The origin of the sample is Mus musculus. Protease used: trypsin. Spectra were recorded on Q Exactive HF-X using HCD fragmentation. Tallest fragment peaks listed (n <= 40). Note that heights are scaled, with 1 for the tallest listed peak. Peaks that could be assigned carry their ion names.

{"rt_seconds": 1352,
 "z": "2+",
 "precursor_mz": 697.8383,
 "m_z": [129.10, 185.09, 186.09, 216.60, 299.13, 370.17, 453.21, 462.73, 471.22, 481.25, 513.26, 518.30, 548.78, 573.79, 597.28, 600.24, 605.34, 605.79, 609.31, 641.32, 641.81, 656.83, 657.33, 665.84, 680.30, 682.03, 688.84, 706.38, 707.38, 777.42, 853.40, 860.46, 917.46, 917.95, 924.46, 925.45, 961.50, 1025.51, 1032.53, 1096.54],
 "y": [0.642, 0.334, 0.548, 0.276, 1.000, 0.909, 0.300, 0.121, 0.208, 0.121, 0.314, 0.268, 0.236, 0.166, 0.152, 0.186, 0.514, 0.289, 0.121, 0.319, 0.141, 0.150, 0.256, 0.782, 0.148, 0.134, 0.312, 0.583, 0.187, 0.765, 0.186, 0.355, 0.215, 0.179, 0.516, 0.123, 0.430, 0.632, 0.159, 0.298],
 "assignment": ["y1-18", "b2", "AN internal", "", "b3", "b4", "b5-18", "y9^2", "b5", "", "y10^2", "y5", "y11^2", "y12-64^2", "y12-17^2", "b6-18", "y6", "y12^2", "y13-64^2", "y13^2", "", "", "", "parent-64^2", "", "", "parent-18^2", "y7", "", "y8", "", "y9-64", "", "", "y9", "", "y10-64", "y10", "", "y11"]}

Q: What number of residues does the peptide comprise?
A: Length: 14 residues.

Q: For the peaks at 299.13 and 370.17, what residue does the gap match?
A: The step is 71.04; alanine (A) has residue mass 71.04 and matches it.

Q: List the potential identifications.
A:
- [+42.0106]-AANATM[+15.9949]ATSGSARK, 0.99